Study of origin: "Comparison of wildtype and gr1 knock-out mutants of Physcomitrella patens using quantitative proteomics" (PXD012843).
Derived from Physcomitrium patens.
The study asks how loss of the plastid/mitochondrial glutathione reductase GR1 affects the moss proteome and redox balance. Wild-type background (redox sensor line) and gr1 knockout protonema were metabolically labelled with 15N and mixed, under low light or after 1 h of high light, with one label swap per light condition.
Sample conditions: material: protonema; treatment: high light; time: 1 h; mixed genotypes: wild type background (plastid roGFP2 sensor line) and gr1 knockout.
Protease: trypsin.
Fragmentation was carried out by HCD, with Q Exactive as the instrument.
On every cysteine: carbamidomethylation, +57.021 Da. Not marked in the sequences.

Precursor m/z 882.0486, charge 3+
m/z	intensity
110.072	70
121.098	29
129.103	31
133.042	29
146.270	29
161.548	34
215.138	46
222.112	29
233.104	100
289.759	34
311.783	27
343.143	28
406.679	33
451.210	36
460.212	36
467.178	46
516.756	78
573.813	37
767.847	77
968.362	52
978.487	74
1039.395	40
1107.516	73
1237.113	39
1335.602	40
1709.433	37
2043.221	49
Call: [Acetyl]-AHTLSHTELLNCDAADAWECCK (strong)
Elemental formula: C109H166N32O39S3
Precursor mass error: +3.3 ppm
Backbone bonds with an ion: 6 of 21
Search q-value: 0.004
Protein match: Intracellular pathogenesis-related protein-like protein (LOC112278875, Q9AXI3)
Taxon: Physcomitrium patens
Fragment assignments: 233.104: b_2-H2O; 516.756: b_9++; 767.847: b_13++; 110.072: imm(H); 968.362: y_7; 467.178: y_3; 215.138: int(TL); 1039.395: y_8; 451.210: b_8-H2O++; 460.212: b_8++; 129.103: y_1-H2O; 133.042: imm(C(cam))